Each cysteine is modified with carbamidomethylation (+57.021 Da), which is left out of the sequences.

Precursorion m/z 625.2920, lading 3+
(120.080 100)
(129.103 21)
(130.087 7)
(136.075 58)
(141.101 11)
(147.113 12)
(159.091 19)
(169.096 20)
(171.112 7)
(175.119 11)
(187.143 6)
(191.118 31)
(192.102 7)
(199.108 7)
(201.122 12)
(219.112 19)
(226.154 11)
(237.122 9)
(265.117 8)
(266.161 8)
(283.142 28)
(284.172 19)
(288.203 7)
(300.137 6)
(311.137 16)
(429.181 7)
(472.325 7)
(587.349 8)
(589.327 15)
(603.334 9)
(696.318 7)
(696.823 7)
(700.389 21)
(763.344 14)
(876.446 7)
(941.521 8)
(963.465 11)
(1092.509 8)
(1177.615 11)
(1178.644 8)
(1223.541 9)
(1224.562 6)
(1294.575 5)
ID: FAYTPAMESLCGYVHK
Certainty: almost certain, 99%
Modified residues: only the fixed ones
Elemental formula: C85H124N20O24S2
Monoisotopic mass: 1872.8539 Da
Precursor mass error: +0.2 ppm
Intensity explained: 70%
Backbone bonds with an ion: 11 of 15
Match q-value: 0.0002
Observed mass: 1872.854 Da
Residues whose order the peaks leave open: F1-A2, Y3-T4, G12-V14
Interpreted peaks: imm F (120.08), y1-18 (129.10), y1-17 (130.09), imm Y (136.08), PA-28 internal (141.10), y1 (147.11), PA internal (169.10), TP-28 internal (171.11), a2 (191.12), TP internal (199.11), SL internal (201.12), b2 (219.11), YT-28 internal (237.12), YT internal (265.12), y2-18 (266.16), y2 (284.17), PAM internal (300.14), PAME internal (429.18), y5 (603.33), y12(2+) (696.32), y12(2+)+i (696.82), y6 (763.34), y7 (876.45), y8 (963.47), y9 (1092.51), y10 (1223.54), y11 (1294.58)

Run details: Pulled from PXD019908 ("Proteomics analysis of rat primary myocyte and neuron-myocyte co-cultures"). Taxonomy: Rattus norvegicus. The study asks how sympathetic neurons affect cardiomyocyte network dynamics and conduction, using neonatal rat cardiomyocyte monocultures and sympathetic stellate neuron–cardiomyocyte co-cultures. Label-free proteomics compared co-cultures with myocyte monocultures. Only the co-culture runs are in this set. The sample: material: neonatal cardiomyocyte and sympathetic neuron co-culture cells; treatment: co-culture with sympathetic stellate neurons. Protease used: trypsin. The mass spectrometer was Q Exactive.